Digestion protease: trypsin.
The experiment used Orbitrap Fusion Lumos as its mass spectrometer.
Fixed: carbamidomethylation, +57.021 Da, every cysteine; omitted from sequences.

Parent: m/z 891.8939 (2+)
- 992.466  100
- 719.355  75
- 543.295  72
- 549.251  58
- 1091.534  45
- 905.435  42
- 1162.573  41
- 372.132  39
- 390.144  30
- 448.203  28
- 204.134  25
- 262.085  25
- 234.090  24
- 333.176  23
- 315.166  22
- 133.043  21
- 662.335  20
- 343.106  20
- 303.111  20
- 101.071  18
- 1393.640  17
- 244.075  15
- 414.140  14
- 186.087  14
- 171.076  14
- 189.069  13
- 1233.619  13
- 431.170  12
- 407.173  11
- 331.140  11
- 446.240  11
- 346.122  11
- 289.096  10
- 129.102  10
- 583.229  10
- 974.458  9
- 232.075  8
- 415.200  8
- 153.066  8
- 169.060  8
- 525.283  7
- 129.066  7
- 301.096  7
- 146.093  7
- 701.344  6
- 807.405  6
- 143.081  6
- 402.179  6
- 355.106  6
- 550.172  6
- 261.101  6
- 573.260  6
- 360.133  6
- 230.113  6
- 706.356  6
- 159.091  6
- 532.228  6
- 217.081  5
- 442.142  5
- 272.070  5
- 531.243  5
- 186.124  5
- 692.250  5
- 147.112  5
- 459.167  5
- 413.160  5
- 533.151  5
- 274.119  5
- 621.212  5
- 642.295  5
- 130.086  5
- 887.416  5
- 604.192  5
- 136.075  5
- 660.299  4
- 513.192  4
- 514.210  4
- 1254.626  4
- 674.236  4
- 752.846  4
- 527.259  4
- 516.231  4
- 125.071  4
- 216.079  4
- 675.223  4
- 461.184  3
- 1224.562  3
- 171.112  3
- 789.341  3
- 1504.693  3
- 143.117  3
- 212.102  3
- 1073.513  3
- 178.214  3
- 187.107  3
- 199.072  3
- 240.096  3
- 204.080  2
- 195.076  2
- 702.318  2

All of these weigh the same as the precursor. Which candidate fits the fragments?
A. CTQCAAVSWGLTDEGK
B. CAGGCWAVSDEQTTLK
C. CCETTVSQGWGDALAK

A

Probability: 99%
Annotated peaks: 147.11: y1, 204.13: y2, 333.18: y3, 448.20: y4, 549.25: y5, 662.34: y6, 719.36: y7, 905.44: y8, 992.47: y9, 1091.53: y10, 1162.57: y11, 1233.62: y12, 1393.64: y13, 262.09: b2, 390.14: b3, 550.17: b4, 621.21: b5, 692.25: b6, 129.10: y1-H2O, 130.09: y1-NH3, 186.12: y2-H2O, 187.11: y2-NH3, 315.17: y3-H2O, 531.24: y5-H2O, 532.23: y5-NH3, 701.34: y7-H2O, 974.46: y9-H2O, 752.85: y14-NH3(2+), 244.08: b2-H2O, 372.13: b3-H2O, 533.15: b4-NH3, 674.24: b6-H2O, 675.22: b6-NH3, 133.04: a1, 234.09: a2, 143.08: int(AA), 143.12: int(AV-CO), 171.11: int(AV), 199.07: int(TD-H2O), 204.08: int(CA-CO), 212.10: int(TQ-H2O), 217.08: int(TD), 230.11: int(TQ), 232.08: int(CA), 261.10: int(QC-CO), 274.12: int(SW), 289.10: int(QC), 303.11: int(CAA), 331.14: int(SWG), 346.12: int(TDE), 360.13: int(QCA), 402.18: int(CAAV), 431.17: int(QCAA), 461.18: int(TQCA), 101.07: imm(Q), 159.09: imm(W)